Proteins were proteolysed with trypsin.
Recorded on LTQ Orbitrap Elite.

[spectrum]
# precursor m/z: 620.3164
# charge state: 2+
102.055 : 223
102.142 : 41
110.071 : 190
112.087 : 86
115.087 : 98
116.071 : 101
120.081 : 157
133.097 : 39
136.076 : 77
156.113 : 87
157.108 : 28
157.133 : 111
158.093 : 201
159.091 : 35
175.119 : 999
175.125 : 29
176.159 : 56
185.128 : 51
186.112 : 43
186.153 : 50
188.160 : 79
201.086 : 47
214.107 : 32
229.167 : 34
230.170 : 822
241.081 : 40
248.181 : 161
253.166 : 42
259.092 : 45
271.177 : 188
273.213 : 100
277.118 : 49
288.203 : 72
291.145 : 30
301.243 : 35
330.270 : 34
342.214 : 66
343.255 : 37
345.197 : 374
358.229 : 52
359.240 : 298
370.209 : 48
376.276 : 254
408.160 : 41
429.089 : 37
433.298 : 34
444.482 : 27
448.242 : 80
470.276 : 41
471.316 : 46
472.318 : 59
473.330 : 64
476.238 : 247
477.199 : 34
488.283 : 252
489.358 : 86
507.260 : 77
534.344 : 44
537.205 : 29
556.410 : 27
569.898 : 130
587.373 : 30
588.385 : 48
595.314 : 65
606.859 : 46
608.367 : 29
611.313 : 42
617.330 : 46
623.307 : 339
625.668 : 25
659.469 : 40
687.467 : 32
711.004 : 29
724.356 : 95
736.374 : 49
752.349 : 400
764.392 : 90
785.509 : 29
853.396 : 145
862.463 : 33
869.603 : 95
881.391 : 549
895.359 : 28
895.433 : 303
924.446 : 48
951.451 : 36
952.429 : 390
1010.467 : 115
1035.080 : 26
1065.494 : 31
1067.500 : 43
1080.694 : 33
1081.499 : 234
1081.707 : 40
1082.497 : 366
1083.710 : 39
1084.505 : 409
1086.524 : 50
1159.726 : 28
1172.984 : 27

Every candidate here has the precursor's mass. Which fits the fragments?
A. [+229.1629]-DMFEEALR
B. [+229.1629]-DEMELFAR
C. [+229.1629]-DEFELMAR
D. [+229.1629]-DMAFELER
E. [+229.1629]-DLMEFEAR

Chosen: A ([+229.1629]-DMFEEALR).

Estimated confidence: confident
Peak labels: 175.12 y1; 288.20 y2; 359.24 y3; 488.28 y4; 617.33 y5; 764.39 y6; 895.43 y7; 345.20 b1; 476.24 b2; 623.31 b3; 752.35 b4; 881.39 b5; 952.43 b6; 157.11 y1-H2O; 158.09 y1-NH3; 271.18 y2-NH3; 342.21 y3-NH3; 470.28 y4-H2O; 448.24 a2; 595.31 a3; 724.36 a4; 853.40 a5; 611.31 parent-H2O^2; 157.13 int. AL-CO; 185.13 int. AL; 201.09 int. EA; 241.08 int. EE-H2O; 259.09 int. EE; 277.12 int. FE; 408.16 int. MFE; 477.20 int. FEEA; 537.21 int. MFEE; 102.06 immonium E; 112.09 immonium R-NH3; 120.08 immonium F; 230.17 tag ion